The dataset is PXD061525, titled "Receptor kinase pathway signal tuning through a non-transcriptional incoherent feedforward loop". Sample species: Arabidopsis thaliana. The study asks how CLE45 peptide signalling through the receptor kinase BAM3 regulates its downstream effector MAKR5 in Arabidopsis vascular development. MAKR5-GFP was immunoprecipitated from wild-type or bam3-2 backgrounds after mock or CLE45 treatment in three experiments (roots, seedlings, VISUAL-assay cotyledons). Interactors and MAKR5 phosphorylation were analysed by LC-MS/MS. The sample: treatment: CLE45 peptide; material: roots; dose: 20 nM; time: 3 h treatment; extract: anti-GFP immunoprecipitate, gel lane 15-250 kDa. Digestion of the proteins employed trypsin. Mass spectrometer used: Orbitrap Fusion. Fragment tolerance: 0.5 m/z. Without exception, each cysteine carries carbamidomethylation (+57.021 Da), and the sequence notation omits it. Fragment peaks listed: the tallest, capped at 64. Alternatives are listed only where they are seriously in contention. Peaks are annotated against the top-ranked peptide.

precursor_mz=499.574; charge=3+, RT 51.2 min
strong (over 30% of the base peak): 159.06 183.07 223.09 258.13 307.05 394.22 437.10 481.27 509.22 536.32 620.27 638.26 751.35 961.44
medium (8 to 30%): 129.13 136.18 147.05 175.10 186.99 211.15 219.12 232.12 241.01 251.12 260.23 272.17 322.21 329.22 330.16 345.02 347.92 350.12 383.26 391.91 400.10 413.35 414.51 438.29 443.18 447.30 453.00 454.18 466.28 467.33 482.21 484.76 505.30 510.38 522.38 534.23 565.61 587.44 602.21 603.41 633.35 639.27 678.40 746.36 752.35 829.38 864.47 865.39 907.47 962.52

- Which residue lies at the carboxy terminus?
  Lysine (K).

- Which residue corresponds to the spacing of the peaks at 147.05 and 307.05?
  The two peaks differ by 160.00; this matches cysteine (C) with carbamidomethylation, residue mass 160.03.

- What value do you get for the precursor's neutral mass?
  (m/z − 1.00728) × 3 = 1495.700 Da.

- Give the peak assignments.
  y1 147.05, y2 307.05, y3 394.22, y4 509.22, y5 638.26, y6 751.35, y7 864.47, y8 961.44, y8^2 481.27, b2 251.12, b3 437.10, b4 536.32, b5 633.35, b6 746.36, y1-H2O 129.13, y5-H2O 620.27, a2 223.09, immonium Y 136.18, immonium W 159.06, b3 M+1 438.29, y4 M+1 510.38, y5 M+1 639.27, y6 M+1 752.35, y7 M+1 865.39, y8 M+1 962.52

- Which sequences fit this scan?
  SYWVPLIEDSCK (confidence 0.99)

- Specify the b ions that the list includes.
  b2, b3, b4, b5 and b6.

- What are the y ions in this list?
  y1, y2, y3, y4, y5, y6, y7 and y8.

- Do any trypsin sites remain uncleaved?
  No missed sites.

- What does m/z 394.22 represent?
  The ion y3 accounts for m/z 394.22: the last 3 residues (SCK), charge 1+.